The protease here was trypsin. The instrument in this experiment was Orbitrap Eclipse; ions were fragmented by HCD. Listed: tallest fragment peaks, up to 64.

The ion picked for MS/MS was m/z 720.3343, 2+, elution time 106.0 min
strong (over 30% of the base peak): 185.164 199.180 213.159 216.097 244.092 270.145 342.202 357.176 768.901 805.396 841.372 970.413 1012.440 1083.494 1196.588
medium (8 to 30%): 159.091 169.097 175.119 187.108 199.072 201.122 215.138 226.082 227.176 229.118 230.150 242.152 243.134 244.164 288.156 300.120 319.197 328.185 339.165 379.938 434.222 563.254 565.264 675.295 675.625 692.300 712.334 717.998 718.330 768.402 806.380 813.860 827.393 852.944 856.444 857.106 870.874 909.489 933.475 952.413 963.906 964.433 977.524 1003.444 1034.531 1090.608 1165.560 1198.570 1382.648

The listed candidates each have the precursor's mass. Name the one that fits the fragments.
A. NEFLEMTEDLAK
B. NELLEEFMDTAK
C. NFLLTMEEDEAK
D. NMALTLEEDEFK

NELLEEFMDTAK, listed as B.

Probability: 0.99
Peaks accounted for: 319.197 (y3) | 434.222 (y4) | 565.264 (y5) | 712.334 (y6) | 841.372 (y7) | 970.413 (y8) | 1083.494 (y9) | 1196.588 (y10) | 244.092 (b2) | 357.176 (b3) | 201.122 (y2-NH3) | 952.413 (y8-H2O) | 226.082 (b2-H2O) | 339.165 (b3-H2O) | 216.097 (a2)
Probably mixed in: SSILLDVKPWDDETDMTKLEEC[Carbamidomethyl]VR, 4+, precursor 720.60. Ions: 175.119 (y1) | 288.156 (b3) | 692.300 (y5) | 933.475 (y7) | 1034.531 (y8) | 1165.560 (y9)